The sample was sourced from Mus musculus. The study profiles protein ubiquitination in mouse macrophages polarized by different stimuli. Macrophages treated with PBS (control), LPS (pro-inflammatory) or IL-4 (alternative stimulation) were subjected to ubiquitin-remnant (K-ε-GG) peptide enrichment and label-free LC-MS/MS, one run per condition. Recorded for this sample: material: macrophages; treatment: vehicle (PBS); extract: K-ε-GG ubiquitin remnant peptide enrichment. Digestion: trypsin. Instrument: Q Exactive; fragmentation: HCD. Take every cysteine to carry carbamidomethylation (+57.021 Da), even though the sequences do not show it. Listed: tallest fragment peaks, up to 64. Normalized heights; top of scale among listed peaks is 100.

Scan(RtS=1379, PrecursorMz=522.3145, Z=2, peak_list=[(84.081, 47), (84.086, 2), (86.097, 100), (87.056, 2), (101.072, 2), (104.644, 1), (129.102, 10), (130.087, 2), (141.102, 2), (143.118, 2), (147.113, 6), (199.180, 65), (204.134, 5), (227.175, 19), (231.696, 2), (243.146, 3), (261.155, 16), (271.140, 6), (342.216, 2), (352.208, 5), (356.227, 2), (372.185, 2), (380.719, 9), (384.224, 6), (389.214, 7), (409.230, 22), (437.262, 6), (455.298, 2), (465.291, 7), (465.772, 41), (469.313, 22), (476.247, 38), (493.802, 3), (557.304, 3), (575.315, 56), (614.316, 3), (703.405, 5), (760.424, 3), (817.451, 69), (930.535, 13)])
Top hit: ILK(gg)VSQGGK
Certainty: 0.99
Runners-up: none in contention
Molecular formula: C45H82N14O14; Error: +0.9 ppm; Share of listed intensity explained: 90%; Bond coverage: 8 of 8; Neutral mass: 1042.614 Da; Specificity: one end was not made by the enzyme; Residues the ladder does not order: none
Assigned peaks: 84.081 immonium K-NH3, 86.097 immonium L/I, 101.072 immonium Q, 129.102 y1-H2O, 130.087 y1-NH3, 147.113 y1, 199.180 a2, 204.134 y2, 227.175 b2, 243.146 y3-H2O, 261.155 y3, 342.216 internal-K(gg)V, 356.227 internal-LK(gg), 372.185 y4-NH3, 389.214 y4, 409.230 y7++, 455.298 internal-LK(gg)V, 465.772 y8++, 469.313 b3, 476.247 y5, 557.304 y6-H2O, 575.315 y6, 817.451 y7, 930.535 y8